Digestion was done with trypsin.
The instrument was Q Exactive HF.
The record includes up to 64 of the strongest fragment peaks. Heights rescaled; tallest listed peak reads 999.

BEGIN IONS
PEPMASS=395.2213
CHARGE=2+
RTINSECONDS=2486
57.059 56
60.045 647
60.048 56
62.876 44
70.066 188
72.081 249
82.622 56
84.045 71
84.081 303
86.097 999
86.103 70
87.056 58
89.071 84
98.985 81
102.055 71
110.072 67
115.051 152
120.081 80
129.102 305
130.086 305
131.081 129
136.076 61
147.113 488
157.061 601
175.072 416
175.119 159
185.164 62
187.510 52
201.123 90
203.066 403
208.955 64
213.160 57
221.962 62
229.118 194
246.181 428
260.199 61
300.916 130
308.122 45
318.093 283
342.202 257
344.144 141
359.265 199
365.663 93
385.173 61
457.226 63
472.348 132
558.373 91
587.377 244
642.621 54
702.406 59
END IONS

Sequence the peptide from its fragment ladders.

Precursor m/z 395.2213 at 2+ works out to 788.428 Da neutral mass.

For the y series, read from the C-terminus and start from water plus a proton (19.018):
y1 147.113: +128.095 = K
y2 246.181: +99.068 = V
y3 359.265: +113.084 = L/I
y4 472.348: +113.083 = L/I
y5 587.377: +115.029 = D
y6 702.406: +115.029 = D
Delta (MH+ - last y): 87.03 = S

b ladder as read from the N-terminus, with a proton (1.007) as the base:
b2 203.066: +202.059 = possibly A + M, or D + S (order not shown)
b3 318.093: +115.027 = D

Calculated mass 788.428 Da; matched peptide SDDIIVK. Caveat: nothing in these steps tells L from I.

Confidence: 0.99
Annotated peaks:
- y1, 147.113
- y2, 246.181
- y3, 359.265
- y4, 472.348
- y5, 587.377
- y6, 702.406
- b2, 203.066
- b3, 318.093
- y1-H2O, 129.102
- y1-NH3, 130.086
- a1, 60.045
- a2, 175.072
- internal IV-CO, 185.164
- internal DI-CO, 201.123
- internal IV, 213.160
- internal DI, 229.118
- internal DII, 342.202
- internal DDI, 344.144
- internal DDII, 457.226
- imm. V, 72.081
- imm. K-NH3, 84.081
- imm. L/I, 86.097